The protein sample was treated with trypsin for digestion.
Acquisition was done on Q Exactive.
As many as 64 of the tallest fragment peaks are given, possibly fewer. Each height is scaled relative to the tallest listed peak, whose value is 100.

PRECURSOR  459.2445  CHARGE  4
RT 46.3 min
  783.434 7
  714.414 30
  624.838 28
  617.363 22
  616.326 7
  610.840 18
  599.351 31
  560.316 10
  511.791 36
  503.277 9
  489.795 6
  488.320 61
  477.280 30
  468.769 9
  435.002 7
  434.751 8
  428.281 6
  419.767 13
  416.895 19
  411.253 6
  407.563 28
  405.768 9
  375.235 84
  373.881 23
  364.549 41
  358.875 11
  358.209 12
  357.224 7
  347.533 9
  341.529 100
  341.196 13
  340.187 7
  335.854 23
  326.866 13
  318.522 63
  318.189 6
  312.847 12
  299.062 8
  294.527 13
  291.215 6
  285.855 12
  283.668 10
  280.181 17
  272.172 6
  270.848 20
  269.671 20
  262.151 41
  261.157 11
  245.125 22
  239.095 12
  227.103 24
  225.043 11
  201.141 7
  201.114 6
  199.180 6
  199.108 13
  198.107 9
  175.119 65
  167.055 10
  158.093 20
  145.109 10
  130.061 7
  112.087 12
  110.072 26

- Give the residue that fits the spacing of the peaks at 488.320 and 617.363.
  With a residue mass of 129.043, glutamate (E) matches the gap of 129.043.

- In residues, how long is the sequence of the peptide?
  Its length is 12 residues.

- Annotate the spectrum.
  175.119 -> y1+; 262.151 -> y2+; 375.235 -> y3+; 488.320 -> y4+; 617.363 -> y5+; 714.414 -> y6+; 283.668 -> b3++; 419.767 -> b4++; 280.181 -> b4+++; 477.280 -> b5++; 318.522 -> b5+++; 158.093 -> y1-NH3+; 245.125 -> y2-NH3+; 357.224 -> y3-H2O+; 358.209 -> y3-NH3+; 599.351 -> y5-H2O+; 783.434 -> y7-H3PO4+; 468.769 -> b5-NH3++; 511.791 -> b6-H3PO4++; 560.316 -> b7-H3PO4++; 624.838 -> b8-H3PO4++; 434.751 -> precursor-H3PO4++++; 199.108 -> int PE-CO; 227.103 -> int PE; 340.187 -> int PEI; 110.072 -> imm H; 112.087 -> imm R-NH3; 145.109 -> cleaved tag; 435.002 -> precursor-H3PO4++++ iso1

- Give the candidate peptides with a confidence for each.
  #1 [iTRAQ4plex]-RQHK[iTRAQ4plex]DS[Phospho]PEILSR, 99%

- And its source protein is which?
  Alsin (Als2, Q920R0), residues 1324 to 1335.